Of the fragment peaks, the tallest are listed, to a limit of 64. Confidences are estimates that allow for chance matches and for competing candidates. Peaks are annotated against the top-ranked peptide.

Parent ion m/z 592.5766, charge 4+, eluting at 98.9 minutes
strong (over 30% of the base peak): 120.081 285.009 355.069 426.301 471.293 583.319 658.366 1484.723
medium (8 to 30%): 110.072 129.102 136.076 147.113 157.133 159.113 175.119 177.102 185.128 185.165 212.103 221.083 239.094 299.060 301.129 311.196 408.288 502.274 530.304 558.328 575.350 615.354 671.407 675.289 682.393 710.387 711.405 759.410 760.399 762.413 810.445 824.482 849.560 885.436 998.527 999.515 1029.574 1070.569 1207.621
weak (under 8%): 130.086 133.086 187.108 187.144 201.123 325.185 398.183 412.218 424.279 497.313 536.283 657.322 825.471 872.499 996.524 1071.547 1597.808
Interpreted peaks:
* 583.32 = b(5)
* 1484.72 = b(12)
* 471.29 = y(4)
* 110.07 = immonium H
* 671.41 = y(6)
* 810.45 = b(7)
* 1207.62 = b(10)
* 558.33 = y(5)
* 682.39 = b(6)
* 175.12 = b(3)-H2O(2+)
* 129.10 = y(1)-H2O
* 1070.57 = b(9)
* 136.08 = immonium Y
* 675.29 = int. PYHYN
* 147.11 = y(1)
* 1597.81 = b(13)
* 130.09 = y(1)-NH3
* 325.19 = int. VQP
* 398.18 = int. PYH
* 412.22 = int. LSPN
Plausible peptides:
#1 RLPTDVQPYHYNIVLSPNLK - very high
PTMs: none; Theoretical neutral mass: 2366.2747 Da; Precursor mass error: +1.1 ppm; Intensity explained: 38%; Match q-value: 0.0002; From protein: Aminopeptidase (410769, A0A7M7R8B2)

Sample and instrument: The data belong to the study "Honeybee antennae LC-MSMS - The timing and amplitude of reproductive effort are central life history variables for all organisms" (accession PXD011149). Sampled organism(s): Apis mellifera. Nurse bee antennae homogenized in liquid nitrogen, urea/thiourea/CHAPS lysis, trypsin digestion, high pH reversed-phase fractionation into 7 fractions; nano-LC-MS/MS on Q Exactive HF with EASY-nLC 1200; label-free quantification in PEAKS. Proteolysis was carried out with trypsin.